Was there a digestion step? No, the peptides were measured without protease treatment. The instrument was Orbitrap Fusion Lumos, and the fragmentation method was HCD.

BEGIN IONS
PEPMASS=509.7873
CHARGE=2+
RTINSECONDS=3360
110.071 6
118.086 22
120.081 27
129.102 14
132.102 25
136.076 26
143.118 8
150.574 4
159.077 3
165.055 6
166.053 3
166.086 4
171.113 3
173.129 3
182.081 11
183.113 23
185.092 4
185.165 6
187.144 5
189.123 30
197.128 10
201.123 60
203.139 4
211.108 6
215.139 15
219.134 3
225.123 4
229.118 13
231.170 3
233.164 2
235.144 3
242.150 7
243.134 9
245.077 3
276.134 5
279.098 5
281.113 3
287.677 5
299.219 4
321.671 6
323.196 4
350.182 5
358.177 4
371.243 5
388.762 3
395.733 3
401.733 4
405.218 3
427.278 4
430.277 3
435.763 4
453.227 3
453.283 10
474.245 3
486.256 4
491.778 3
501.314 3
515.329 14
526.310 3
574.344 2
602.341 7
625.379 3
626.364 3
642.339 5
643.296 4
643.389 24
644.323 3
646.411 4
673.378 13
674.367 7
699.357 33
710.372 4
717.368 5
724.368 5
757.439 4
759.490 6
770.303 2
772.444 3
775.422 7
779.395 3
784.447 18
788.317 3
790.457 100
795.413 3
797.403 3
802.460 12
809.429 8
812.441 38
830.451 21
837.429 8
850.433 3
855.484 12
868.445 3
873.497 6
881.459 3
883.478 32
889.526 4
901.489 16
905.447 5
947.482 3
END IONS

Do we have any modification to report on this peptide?
Modifications to report: none.

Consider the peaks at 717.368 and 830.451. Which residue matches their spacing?
That is a gap of 113.083, so it matches leucine or isoleucine (L/I) (residue mass 113.084).

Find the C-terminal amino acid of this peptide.
Valine, i.e. V.

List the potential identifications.
EVFQRGLAV, probability 0.99

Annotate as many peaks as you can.
| m/z | ion |
|---|---|
| 118.086 | y1 |
| 189.123 | y2 |
| 515.329 | y5 |
| 643.389 | y6 |
| 790.457 | y7 |
| 395.733 | y7^2+ |
| 889.526 | y8 |
| 229.118 | b2 |
| 717.368 | b6 |
| 830.451 | b7 |
| 901.489 | b8 |
| 171.113 | y2-H2O |
| 626.364 | y6-NH3 |
| 211.108 | b2-H2O |
| 358.177 | b3-H2O |
| 642.339 | b5-H2O |
| 321.671 | b5-H2O^2+ |
| 699.357 | b6-H2O |
| 350.182 | b6-H2O^2+ |
| 812.441 | b7-H2O |
| 883.478 | b8-H2O |
| 201.123 | a2 |
| 802.460 | a7 |
| 873.497 | a8 |
| 242.150 | int(GLA) |
| 276.134 | int(FQ) |
| 120.081 | immonium F |